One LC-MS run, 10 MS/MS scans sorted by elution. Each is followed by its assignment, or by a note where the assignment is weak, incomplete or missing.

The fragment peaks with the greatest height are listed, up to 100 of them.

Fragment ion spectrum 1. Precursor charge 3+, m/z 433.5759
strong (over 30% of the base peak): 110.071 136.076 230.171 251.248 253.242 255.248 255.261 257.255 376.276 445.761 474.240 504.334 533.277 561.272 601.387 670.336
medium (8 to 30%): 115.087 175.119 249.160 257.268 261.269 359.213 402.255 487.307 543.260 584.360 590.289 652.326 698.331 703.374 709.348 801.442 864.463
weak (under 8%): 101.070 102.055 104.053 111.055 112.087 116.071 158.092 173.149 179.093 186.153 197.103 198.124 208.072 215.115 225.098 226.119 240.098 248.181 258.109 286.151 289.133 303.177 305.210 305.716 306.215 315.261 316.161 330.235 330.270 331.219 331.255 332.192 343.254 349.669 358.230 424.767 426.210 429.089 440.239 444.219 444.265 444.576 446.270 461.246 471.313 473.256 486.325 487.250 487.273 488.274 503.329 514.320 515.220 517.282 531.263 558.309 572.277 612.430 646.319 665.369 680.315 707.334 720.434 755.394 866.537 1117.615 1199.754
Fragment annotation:
376.28,y1 +K[TMT6plex]
504.33,y2 +Q
601.39,y3 +P
359.21,b1 +[TMT6plex]-E
474.24,b2 +D
561.27,b3 +S
698.33,b4 +H
349.67,b4++
486.33,y2-H2O
487.31,y2-NH3
584.36,y3-NH3
720.43,y4-H2O
543.26,b3-H2O
680.32,b4-H2O
331.22,a1
533.28,a3
670.34,a4
101.07,Imm-Q
102.06,Imm-E
110.07,Imm-H
230.17,cleaved tag
Candidate sequences: {"[TMT6plex]-EDSHPQK[TMT6plex]": 0.90}
Monoisotopic mass: 1297.7032 Da | Backbone bonds with an ion: 6 of 6 | Stretches of unproven order: none

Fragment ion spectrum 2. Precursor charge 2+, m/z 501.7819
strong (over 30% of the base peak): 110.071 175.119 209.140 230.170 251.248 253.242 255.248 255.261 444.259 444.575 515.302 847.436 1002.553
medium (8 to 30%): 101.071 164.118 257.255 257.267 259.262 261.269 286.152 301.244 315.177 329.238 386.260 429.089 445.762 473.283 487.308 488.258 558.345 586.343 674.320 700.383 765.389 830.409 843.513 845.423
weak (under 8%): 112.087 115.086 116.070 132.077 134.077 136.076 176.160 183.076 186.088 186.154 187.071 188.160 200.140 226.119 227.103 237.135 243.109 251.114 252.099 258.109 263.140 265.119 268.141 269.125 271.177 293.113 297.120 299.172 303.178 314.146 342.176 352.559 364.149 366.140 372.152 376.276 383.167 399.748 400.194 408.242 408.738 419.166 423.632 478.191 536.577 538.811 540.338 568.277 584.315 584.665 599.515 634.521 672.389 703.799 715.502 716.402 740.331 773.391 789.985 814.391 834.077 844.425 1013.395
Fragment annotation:
175.12,y1 +R
303.18,y2 +Q
488.26,y4 +AN
674.32,y6 +GE
329.24,b1 +[TMT6plex]-V
386.26,b2 +G
515.30,b3 +E
586.34,b4 +A
700.38,b5 +N
286.15,y2-NH3
400.19,y3-NH3
301.24,a1
487.31,a3
558.35,a4
672.39,a5
1002.55,p
101.07,Imm-Q
112.09,Imm-R-NH3
230.17,cleaved tag
Candidate sequences: {"[TMT6plex]-VGEANQR": 0.80, "none of these": 0.20}

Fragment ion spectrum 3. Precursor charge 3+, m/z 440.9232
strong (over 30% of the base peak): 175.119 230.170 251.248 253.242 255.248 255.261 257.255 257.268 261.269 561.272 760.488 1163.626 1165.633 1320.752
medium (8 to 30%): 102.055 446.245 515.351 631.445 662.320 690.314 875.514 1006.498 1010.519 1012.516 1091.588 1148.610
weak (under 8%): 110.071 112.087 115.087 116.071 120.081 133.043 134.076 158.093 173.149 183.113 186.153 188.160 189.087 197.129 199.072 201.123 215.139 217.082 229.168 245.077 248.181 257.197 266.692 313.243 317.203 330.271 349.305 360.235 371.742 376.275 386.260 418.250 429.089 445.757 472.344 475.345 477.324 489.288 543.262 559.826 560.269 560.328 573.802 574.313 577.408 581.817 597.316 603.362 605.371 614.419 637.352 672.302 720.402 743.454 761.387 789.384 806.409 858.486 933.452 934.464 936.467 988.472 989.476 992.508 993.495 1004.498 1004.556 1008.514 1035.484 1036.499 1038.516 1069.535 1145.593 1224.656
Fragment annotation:
175.12,y1 +R
266.69,y2++ +K[TMT6plex]
631.45,y3 +V
760.49,y4 +E
875.51,y5 +D
1004.56,y6 +E
317.20,b1 +[TMT6plex]-S
446.25,b2 +E
561.27,b3 +D
690.31,b4 +E
789.38,b5 +V
158.09,y1-NH3
515.35,y2-NH3
614.42,y3-NH3
371.74,y4-H2O++
858.49,y5-NH3
543.26,b3-H2O
672.30,b4-H2O
418.25,a2
662.32,a4
761.39,a5
1320.75,p
102.06,Imm-E
112.09,Imm-R-NH3
230.17,cleaved tag
Candidate sequences: {"[TMT6plex]-SEDEVK[TMT6plex]R": 0.95}
Monoisotopic mass: 1319.7451 Da | Backbone bonds with an ion: 6 of 6 | Stretches of unproven order: none

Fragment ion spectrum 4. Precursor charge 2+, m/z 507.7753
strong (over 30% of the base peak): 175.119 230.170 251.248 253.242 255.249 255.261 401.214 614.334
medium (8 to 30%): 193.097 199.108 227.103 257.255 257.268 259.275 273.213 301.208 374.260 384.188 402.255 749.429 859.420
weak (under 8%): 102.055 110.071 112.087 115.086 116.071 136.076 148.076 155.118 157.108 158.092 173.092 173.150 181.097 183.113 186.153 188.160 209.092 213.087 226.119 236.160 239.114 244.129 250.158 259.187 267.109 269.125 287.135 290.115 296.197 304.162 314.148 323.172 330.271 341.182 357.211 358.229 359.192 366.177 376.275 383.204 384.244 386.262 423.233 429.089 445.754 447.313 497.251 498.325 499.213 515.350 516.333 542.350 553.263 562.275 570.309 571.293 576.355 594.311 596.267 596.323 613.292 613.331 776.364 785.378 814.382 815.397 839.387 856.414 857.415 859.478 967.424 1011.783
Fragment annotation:
175.12,y1 +R
304.16,y2 +E
401.21,y3 +P
613.29,y5 +PD
301.21,b1 +[TMT6plex]-A
402.26,b2 +T
614.33,b4 +PD
157.11,y1-H2O
158.09,y1-NH3
287.14,y2-NH3
383.20,y3-H2O
384.19,y3-NH3
499.21,y4-NH3
596.27,y5-NH3
384.24,b2-H2O
596.32,b4-H2O
273.21,a1
374.26,a2
181.10,int TP-H2O
199.11,int TP
209.09,int PE-H2O
213.09,int PD
227.10,int PE
102.06,Imm-E
112.09,Imm-R-NH3
230.17,cleaved tag
Candidate sequences: {"[TMT6plex]-ATPDPER": 0.60, "none of these": 0.40}

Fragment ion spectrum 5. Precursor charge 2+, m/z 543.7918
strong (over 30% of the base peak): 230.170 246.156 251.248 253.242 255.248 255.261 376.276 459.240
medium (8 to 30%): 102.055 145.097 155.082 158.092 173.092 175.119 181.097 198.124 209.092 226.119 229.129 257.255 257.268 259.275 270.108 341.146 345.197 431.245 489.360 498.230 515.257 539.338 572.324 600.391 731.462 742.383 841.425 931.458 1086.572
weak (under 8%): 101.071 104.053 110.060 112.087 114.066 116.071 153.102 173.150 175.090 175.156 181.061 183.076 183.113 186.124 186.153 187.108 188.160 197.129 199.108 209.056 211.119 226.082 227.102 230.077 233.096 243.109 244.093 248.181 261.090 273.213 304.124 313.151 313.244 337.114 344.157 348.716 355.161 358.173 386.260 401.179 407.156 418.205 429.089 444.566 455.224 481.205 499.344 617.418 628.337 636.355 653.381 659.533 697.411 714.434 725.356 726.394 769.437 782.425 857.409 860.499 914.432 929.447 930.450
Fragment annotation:
175.12,y1 +R
418.21,y4 +GEG
515.26,y5 +P
628.34,y6 +I
459.24,b2 +[TMT6plex]-ND
572.32,b3 +I
726.39,b5 +PG
158.09,y1-NH3
344.16,y3-NH3
401.18,y4-NH3
498.23,y5-NH3
725.36,y7-H2O
431.25,a2
1086.57,p
102.06,Imm-E
112.09,Imm-R-NH3
230.17,cleaved tag
Candidate sequences: {"[TMT6plex]-NDIPGEGR": 0.40, "[TMT6plex]-DNIPGEGR": 0.30, "none of these": 0.30}

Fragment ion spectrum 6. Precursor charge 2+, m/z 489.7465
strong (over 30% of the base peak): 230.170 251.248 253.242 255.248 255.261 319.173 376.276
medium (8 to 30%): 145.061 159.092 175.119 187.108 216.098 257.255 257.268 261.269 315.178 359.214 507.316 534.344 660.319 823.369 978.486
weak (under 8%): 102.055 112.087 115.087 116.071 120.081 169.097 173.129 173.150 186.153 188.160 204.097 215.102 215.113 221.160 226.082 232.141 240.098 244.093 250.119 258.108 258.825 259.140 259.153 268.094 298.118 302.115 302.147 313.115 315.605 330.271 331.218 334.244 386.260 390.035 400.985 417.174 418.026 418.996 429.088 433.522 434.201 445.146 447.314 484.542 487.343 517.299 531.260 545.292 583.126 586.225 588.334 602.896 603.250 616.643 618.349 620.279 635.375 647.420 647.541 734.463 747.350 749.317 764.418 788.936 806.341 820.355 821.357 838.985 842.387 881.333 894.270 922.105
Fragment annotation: none made
Candidate sequences: no confident match

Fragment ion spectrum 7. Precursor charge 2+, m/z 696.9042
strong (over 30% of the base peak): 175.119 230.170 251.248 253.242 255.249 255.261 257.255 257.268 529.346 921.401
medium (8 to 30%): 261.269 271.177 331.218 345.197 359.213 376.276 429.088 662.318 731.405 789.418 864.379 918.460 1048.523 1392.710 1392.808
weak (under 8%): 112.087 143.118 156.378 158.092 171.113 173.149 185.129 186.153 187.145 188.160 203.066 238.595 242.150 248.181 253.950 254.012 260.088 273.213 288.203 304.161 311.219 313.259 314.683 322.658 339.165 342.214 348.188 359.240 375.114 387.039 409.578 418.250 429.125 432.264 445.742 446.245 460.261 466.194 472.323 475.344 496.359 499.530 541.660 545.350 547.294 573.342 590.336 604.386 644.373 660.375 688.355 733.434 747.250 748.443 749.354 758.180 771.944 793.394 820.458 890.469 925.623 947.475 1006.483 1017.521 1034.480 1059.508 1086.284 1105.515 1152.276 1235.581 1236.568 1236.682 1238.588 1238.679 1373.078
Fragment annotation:
376.28,y1 +K[TMT6plex]
475.34,y2 +V
604.39,y3 +E
733.43,y4 +E
820.46,y5 +S
359.21,b1 +[TMT6plex]-E
460.26,b2 +T
573.34,b3 +L
660.38,b4 +S
789.42,b5 +E
918.46,b6 +E
1017.52,b7 +V
331.22,a1
432.26,a2
545.35,a3
890.47,a6
230.17,cleaved tag
Candidate sequences: {"[TMT6plex]-ETLSEEVK[TMT6plex]": 0.85, "none of these": 0.15}
Monoisotopic mass: 1391.7914 Da | Backbone bonds with an ion: 7 of 7 | Stretches of unproven order: none

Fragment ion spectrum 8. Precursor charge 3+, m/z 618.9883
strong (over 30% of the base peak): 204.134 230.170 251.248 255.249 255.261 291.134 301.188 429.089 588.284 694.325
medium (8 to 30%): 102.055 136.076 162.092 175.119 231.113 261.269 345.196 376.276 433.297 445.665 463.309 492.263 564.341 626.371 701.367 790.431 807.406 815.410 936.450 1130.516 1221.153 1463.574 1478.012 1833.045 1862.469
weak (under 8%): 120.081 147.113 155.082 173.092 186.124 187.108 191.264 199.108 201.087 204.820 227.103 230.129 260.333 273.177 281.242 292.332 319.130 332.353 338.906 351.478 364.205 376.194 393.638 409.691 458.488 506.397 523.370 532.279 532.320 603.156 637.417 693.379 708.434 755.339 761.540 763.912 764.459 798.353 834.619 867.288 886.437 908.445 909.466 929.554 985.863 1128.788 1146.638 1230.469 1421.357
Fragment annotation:
376.28,y1 +K[TMT6plex]
463.31,y2 +S
626.37,y3 +Y
588.28,b3 +[TMT6plex]-NED
701.37,b4 +L
815.41,b5 +N
1130.52,b8 +AED
102.06,Imm-E
136.08,Imm-Y
230.17,cleaved tag
Candidate sequences: {"[TMT6plex]-NEDLNAEDVYSK[TMT6plex]": 0.98}
Monoisotopic mass: 1853.9413 Da | Backbone bonds with an ion: 7 of 11 | Stretches of unproven order: N1-D3, A6-D8

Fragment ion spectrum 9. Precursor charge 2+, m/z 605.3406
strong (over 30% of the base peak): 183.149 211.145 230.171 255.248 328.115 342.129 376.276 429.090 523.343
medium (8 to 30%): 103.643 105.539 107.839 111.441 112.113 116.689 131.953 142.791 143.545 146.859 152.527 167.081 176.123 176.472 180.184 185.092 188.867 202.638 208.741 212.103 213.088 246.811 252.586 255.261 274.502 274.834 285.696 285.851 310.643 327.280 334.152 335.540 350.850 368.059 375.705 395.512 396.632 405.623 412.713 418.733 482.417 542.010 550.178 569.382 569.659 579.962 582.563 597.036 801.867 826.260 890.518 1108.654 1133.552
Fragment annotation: none made
Candidate sequences: no reliable match

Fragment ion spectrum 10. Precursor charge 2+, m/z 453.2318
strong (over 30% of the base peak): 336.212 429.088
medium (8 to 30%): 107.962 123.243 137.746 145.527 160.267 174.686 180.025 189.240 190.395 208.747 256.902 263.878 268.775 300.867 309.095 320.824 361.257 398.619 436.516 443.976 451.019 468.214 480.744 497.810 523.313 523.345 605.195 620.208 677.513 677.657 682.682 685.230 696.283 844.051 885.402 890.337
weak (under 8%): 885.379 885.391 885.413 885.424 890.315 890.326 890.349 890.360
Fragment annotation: none made
Candidate sequences: unassigned

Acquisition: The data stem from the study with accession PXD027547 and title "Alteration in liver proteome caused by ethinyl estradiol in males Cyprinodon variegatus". The analysed material came from Cyprinodon variegatus. Sample details: run type: fraction series; material: liver; sex: male; TMT mix: 5 ethinyl estradiol 100 ng/L pools and 5 solvent control (DMSO) pools; time: 7 days exposure. The peptides come from proteins digested with trypsin. The data come from LTQ Orbitrap Elite.